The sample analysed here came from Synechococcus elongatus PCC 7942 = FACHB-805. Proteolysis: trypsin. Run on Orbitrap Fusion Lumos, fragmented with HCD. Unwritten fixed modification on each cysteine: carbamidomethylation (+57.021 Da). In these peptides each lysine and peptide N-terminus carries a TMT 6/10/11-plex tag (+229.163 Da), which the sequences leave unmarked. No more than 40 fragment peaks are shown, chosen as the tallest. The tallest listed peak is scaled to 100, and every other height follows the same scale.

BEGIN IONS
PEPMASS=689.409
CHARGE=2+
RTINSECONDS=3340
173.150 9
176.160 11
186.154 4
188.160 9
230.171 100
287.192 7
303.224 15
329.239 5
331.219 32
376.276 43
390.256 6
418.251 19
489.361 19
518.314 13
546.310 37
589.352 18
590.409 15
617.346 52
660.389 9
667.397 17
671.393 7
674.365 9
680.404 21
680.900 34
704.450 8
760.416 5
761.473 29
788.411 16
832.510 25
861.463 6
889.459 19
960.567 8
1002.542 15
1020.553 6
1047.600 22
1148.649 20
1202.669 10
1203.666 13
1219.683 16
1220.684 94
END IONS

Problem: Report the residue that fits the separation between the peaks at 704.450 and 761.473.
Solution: The separation is 57.023, consistent with glycine (G) at residue mass 57.021.

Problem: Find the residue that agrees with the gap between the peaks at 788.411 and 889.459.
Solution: Observed difference: 101.048. Matching residue: threonine (T). Residue mass: 101.048.

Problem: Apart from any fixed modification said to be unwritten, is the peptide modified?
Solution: No reportable modification.

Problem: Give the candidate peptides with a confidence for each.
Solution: TSQAGNTLK
Estimated probability: 99%
Alternative assignments: -

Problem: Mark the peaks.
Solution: tag ion = 230.171; b4 = 617.346; y1 = 376.276; b3 = 546.310; p-NH3 2+ = 680.900; b1 = 331.219; y5 = 761.473; y6 = 832.510; y8 = 1047.600; p-H2O 2+ = 680.404; b7 = 889.459; b2 = 418.251; y2 = 489.361; a4 = 589.352; b6 = 788.411; b8 = 1002.542; y3 = 590.409; a1 = 303.224; a3 = 518.314; b5 = 674.365; y7 = 960.567; y4 = 704.450; a2 = 390.256; a7 = 861.463; a6 = 760.416